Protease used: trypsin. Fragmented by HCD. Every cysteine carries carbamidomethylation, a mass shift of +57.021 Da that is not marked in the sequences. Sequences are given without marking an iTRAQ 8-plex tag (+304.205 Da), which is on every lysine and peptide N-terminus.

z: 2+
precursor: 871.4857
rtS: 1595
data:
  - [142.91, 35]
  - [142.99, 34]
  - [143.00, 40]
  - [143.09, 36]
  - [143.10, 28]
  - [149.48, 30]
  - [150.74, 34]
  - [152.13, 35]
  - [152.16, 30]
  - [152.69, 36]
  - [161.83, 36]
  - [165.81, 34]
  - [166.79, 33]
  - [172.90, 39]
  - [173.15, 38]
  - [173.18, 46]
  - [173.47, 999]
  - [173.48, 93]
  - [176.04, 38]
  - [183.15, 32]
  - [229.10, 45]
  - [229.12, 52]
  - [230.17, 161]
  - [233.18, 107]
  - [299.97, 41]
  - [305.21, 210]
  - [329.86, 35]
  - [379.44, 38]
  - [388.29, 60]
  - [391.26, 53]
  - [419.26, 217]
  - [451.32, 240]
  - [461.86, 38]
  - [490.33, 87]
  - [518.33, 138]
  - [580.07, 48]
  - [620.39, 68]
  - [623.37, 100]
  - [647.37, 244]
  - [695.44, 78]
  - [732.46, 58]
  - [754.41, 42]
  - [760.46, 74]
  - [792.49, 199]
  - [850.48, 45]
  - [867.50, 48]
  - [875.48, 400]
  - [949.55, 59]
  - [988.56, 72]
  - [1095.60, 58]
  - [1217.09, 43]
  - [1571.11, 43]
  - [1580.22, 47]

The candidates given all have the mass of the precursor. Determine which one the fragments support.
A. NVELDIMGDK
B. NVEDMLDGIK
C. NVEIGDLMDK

Choose A, NVELDIMGDK. Counting the matched b and y ions gives 11 for A, 5 for B and 6 for C.

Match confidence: 99%
Ion assignments:
875.48,b5
647.37,b3
451.32,y1
419.26,b1
305.21,cleaved tag
518.33,b2
623.37,y3
490.33,a2
760.46,b4
988.56,b6
732.46,a4
1095.60,y7
391.26,a1
867.50,y5
754.41,y4